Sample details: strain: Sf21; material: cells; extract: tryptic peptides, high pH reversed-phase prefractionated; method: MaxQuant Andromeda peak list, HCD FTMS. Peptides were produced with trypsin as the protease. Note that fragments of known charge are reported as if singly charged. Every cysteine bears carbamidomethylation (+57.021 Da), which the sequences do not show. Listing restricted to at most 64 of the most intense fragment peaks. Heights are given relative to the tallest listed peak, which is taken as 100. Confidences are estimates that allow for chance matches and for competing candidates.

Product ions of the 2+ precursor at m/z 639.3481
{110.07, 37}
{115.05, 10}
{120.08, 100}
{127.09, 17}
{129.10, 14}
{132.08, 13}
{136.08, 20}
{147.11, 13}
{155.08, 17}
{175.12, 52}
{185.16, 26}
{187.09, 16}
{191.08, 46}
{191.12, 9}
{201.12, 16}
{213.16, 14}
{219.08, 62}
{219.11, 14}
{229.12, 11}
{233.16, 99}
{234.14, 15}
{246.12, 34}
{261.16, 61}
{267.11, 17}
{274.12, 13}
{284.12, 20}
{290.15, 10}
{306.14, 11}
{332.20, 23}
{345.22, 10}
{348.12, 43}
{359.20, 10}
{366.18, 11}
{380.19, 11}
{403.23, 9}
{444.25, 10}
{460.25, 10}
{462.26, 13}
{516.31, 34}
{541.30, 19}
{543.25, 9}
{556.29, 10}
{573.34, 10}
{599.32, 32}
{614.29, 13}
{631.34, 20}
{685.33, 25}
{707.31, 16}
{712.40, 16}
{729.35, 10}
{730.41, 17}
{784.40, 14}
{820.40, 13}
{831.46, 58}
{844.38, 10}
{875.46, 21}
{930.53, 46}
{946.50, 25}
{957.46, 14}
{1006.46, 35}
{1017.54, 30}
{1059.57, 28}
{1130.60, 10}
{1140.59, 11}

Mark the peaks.
147.11 y1+ +K, 234.14 y2+ +S, 462.26 y4+ +EV, 599.32 y5+ +H, 712.40 y6+ +L, 875.46 y7+ +Y, 946.50 y8+ +A, 1017.54 y9+ +A, 261.16 b2+ +LF, 332.20 b3+ +A, 403.23 b4+ +A, 129.10 y1-H2O+, 444.25 y4-H2O+, 233.16 a2+, 290.15 internal FAA, 306.14 internal AAY, 366.18 internal HEV, 380.19 internal LHE, 543.25 internal YLHE, 110.07 immonium H, 120.08 immonium F, 136.08 immonium Y

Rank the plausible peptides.
LFAAYLHEVSK 99%

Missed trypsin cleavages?
Missed sites: 0.